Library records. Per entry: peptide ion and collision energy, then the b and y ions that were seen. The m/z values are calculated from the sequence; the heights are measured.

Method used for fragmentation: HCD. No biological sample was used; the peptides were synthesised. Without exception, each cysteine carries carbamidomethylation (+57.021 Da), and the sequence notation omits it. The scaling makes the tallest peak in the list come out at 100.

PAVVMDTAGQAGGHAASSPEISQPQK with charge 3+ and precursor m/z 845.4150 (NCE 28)
147.113 4 y1
169.097 85 b2
268.166 100 b3
367.234 46 b4
372.224 48 y3
463.751 2 y8^2
498.274 11 b5
500.283 3 y4
587.315 9 y5
613.301 11 b6
646.806 8 b14^2
682.325 5 b15^2
690.349 6 y13^2
700.399 3 y6
714.349 5 b7
717.843 4 b16^2
747.371 8 y15^2
761.359 3 b17^2
782.889 6 y16^2
846.919 4 y17^2
875.429 25 y18^2
910.948 17 y19^2
917.923 4 b20^2
926.494 22 y8
961.472 26 y20^2
1013.526 5 y9
1018.985 49 y21^2
1084.505 75 y22^2
1100.558 14 y10
1134.040 53 y23^2
1171.595 13 y11
1183.574 28 y24^2
1219.092 10 y25^2
1242.632 11 y12
1493.734 4 y15

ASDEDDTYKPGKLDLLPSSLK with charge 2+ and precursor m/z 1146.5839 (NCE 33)
147.113 7 y1
260.197 6 y2
274.103 5 b3
347.229 12 y3
403.146 5 b4
434.261 7 y4
518.173 7 b5
531.314 100 y5
633.200 8 b6
634.385 3 y12^2
644.398 12 y6
698.432 5 y13^2
734.247 13 b7
757.482 11 y7
768.347 2 b14^2
779.964 2 y14^2
830.488 4 y15^2
872.509 7 y8
888.001 5 y16^2
897.311 9 b8
985.593 5 y9
1010.036 4 y18^2
1025.406 3 b9
1073.531 2 b20^2
1170.709 5 y11
1267.762 69 y12
1395.857 11 y13
1535.686 5 b14
1558.920 5 y14
1648.770 3 b15
1761.854 13 b16

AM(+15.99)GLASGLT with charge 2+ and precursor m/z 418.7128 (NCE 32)
120.066 68 y1
219.080 100 b2
276.101 79 b3
389.185 30 b4
460.222 9 b5
547.254 5 b6
604.276 18 b7
618.346 6 y7

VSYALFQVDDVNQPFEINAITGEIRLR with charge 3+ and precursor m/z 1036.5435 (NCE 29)
175.119 16 y1
187.108 4 b2
350.171 16 b3
421.208 30 b4
422.754 7 y7^2
534.292 11 b5
681.361 6 b6
809.419 8 b7
814.960 24 y14^2
878.989 13 y15^2
936.010 20 y16^2
985.545 33 y17^2
1043.058 32 y18^2
1100.572 66 y19^2
1150.106 73 y20^2
1214.135 57 y21^2
1287.669 100 y22^2
1344.211 36 y23^2
1379.730 14 y24^2

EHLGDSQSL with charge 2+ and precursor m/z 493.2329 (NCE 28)
110.071 1 imm. H
132.102 59 y1
219.134 100 y2
267.109 23 b2
320.140 3 b6^2
347.193 1 y3
380.193 18 b3
384.170 9 b7^2
427.686 13 b8^2
437.214 2 b4
552.241 21 b5
639.273 26 b6
719.357 1 y7
767.332 67 b7
854.364 36 b8

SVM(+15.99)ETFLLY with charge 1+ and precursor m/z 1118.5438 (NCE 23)
295.165 2 y2
334.143 4 b3
463.186 8 b4
555.318 3 y4
564.233 21 b5
656.365 4 y5
711.302 35 b6
785.408 2 y6
824.386 100 b7
932.443 4 y7
937.470 97 b8

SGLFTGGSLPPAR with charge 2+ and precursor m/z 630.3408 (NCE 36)
145.061 6 b2
175.119 15 y1
246.156 2 y2
258.145 42 b3
343.209 10 y3
405.213 4 b4
440.262 79 y4
506.261 2 b5
553.346 13 y5
640.378 18 y6
697.399 25 y7
754.421 100 y8
855.468 98 y9
1002.537 30 y10

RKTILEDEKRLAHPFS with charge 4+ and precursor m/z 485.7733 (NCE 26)
106.050 8 y1
250.171 1 b4^2
253.118 2 y2
306.713 1 b5^2
329.182 1 b8^3
350.171 3 y3
478.277 1 y8^2
485.288 100 b12^3
493.269 1 b8^2
499.335 1 b4
530.974 12 b13^3
557.317 4 b9^2
563.325 1 b14^3
595.328 1 y15^3
612.348 3 b15^3
664.833 1 y11^2
721.375 1 y12^2

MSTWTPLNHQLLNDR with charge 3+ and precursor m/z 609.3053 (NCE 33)
175.119 19 y1
219.080 12 b2
290.146 2 y2
320.127 4 b3
404.189 7 y3
448.241 8 y7^2
505.262 13 y8^2
517.273 12 y4
561.804 6 y9^2
610.331 100 y10^2
630.357 18 y5
660.855 50 y11^2
753.894 8 y12^2
758.416 16 y6
804.418 9 y13^2
847.934 12 y14^2
895.474 15 y7
1009.517 13 y8
1122.601 4 y9
1219.654 22 y10
1320.702 3 y11